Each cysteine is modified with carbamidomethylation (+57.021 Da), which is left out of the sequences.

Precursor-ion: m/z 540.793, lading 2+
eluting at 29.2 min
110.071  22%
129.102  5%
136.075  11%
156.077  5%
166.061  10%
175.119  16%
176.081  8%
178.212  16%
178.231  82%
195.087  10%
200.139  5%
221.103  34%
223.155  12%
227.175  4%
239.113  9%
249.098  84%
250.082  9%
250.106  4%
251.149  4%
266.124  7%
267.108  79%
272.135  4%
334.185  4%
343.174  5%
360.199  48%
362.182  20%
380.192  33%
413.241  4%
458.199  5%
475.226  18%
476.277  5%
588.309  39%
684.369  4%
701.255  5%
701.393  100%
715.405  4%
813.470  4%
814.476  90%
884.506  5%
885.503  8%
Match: EHILLDANR [confident, 99%]
Chemical formula: C46H77N15O15 | Calculated monoisotopic mass: 1079.5724 Da | Residues the ladder does not order: E1-H2, A7-N8
Ion assignments: 110.071 = immonium H; 175.119 = y1; 223.155 = internal HI-CO; 227.175 = internal IL; 239.113 = a2; 249.098 = b2-H2O; 251.149 = internal HI; 267.108 = b2; 272.135 = y2-NH3; 343.174 = y3-NH3; 360.199 = y3; 362.182 = b3-H2O; 380.192 = b3; 413.241 = internal LLDA; 458.199 = y4-NH3; 475.226 = y4; 588.309 = y5; 684.369 = y6-NH3; 701.393 = y6; 814.476 = y7

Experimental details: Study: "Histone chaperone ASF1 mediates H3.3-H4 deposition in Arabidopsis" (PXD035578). Taxonomy: Arabidopsis thaliana. Experimental condition: strain: Col-0; method: IP-MS, 140 min gradient, Orbitrap. For digestion, trypsin was used. Fragmentation: HCD.